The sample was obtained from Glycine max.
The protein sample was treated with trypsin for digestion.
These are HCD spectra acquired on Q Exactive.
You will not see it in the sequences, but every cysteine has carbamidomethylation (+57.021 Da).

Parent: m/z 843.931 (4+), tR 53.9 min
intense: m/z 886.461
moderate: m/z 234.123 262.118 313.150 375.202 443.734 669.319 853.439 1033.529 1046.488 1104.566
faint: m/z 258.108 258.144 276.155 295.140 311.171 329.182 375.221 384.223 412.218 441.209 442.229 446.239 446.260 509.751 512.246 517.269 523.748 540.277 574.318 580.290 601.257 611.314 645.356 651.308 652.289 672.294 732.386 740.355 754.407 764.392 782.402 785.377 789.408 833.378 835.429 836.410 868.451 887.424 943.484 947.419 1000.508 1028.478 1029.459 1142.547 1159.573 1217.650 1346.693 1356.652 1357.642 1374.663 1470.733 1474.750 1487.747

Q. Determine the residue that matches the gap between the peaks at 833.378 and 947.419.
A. The difference is 114.041, which corresponds to asparagine (N), residue mass 114.043.

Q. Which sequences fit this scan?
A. NFLAGSQDNVISQIPSQVQELAFPGSAQAVEK 0.99

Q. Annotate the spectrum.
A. y2 +EK 276.155, y3 +V 375.221, y4 +A 446.260, y5 +Q 574.318, y6 +A 645.356, y7 +S 732.386, y8 +G 789.408, y9 +P 886.461, y9^2 443.734, y10 +F 1033.529, y10^2 517.269, y11 +A 1104.566, y12 +L 1217.650, y13 +E 1346.693, y14 +Q 1474.750, y18^2 943.484, b2 +NF 262.118, b3 +L 375.202, b4 +A 446.239, b8 833.378, b9 +N 947.419, b10 +V 1046.488, b11 +I 1159.573, b13 +SQ 1374.663, b14 +I 1487.747, y2-H2O 258.144, y9-H2O 868.451, b10-H2O 1028.478, b10-NH3 1029.459, b11-NH3 1142.547, b13-H2O 1356.652, b13-NH3 1357.642, a2 234.123, internal QE 258.108, internal PSQ-H2O 295.140, internal ISQ-H2O 311.171, internal PSQ 313.150, internal ISQ 329.182, internal PSQV 412.218, internal PGSAQ 441.209, internal DNVI 442.229, internal PGSAQA 512.246, internal PSQVQ 540.277, internal PSQVQE 669.319

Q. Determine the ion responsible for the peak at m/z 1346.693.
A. m/z: 1346.693 | Ion: y13 | Description: the last 13 residues (ELAFPGSAQAVEK), charge 1+

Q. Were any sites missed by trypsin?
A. Missed cleavages: none.